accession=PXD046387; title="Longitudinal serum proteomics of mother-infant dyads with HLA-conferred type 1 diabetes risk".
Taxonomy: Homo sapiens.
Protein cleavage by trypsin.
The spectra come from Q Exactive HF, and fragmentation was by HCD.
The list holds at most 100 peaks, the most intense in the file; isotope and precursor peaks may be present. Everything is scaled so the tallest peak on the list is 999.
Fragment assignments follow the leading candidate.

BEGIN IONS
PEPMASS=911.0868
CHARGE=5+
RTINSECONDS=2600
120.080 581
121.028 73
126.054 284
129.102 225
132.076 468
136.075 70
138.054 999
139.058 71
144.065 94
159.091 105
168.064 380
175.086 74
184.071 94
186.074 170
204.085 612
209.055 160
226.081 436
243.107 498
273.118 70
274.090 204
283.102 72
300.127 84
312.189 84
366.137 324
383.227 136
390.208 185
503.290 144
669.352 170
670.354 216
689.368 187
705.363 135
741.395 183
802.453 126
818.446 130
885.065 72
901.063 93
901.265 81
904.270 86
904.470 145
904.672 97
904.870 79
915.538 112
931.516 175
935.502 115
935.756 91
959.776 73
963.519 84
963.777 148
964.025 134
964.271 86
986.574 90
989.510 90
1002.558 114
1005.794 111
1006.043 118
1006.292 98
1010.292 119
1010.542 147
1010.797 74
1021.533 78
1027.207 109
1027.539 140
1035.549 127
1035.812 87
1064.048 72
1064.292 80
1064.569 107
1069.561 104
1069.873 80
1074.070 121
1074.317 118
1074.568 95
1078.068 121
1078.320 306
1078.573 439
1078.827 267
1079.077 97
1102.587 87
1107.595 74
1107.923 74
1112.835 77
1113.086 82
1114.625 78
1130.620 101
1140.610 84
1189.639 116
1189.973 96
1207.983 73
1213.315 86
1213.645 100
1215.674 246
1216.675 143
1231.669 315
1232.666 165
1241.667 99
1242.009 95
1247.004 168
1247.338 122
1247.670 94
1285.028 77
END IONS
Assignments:
390.208,y3+
503.290,y4+
689.368,y5+
802.453,y6+
915.538,y7+
986.574,y8+
1114.625,y9+
1215.674,y10+
1021.533,y26+++
243.107,b2+
300.127,b3+
226.081,b2-NH3+
283.102,b3-NH3+
273.118,GNT internal
120.080,F immonium
136.075,Y immonium
159.091,W immonium
1216.675,y10+ iso1
Match: NQGNTW[Oxidation]LTAFVLKTFAQARAYIFIDEAHITQALIWLSQR
Estimated confidence: long shot, 25%
Runners-up: NQGNTWLTAFVLKTFAQARAYIFIDEAHITQALIW[Oxidation]LSQR - long shot, 5%
Measured neutral mass: 4550.398 Da